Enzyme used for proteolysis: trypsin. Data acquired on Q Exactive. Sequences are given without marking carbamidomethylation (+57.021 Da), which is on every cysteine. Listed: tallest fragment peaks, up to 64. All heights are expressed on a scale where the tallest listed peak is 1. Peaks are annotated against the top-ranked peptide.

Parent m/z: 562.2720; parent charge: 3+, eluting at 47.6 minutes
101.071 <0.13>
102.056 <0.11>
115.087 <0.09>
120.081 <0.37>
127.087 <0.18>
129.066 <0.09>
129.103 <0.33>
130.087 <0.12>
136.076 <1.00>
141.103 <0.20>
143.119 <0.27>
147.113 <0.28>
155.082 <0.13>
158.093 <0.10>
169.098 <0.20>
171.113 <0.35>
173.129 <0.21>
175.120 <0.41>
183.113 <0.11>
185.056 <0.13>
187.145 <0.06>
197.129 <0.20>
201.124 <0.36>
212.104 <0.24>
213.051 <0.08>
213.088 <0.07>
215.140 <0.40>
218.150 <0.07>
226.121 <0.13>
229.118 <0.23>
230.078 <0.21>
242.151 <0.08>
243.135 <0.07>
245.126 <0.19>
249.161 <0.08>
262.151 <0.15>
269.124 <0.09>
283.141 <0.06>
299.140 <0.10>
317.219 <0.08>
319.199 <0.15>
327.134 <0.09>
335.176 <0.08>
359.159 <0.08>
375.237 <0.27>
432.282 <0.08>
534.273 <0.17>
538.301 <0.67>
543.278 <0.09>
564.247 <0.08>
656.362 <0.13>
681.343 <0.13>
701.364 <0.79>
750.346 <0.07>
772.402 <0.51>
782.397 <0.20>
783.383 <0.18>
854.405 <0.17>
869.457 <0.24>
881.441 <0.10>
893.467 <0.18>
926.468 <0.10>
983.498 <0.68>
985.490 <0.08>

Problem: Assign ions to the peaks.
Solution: 136.076 = imm. Y, 701.364 = y5, 983.498 = y9, 538.301 = y4, 772.402 = y6, 175.120 = y1, 201.124 = internal-TV, 375.237 = y3, 212.104 = internal-GGP, 869.457 = y7, 230.078 = b2, 173.129 = internal-TV-CO, 169.098 = internal-PA, 141.103 = internal-PA-CO, 245.126 = y2-NH3, 127.087 = internal-GP-CO, 262.151 = y2, 101.071 = imm. Q, 155.082 = internal-GP, 226.121 = internal-GPA, 183.113 = internal-TV-H2O, 158.093 = y1-NH3, 299.140 = internal-YY-CO, 926.468 = y8, 327.134 = internal-YY, 213.051 = b2-NH3, 283.141 = internal-GGPA

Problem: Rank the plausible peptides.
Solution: DNSGQTVGGPAYYISR, probability 99%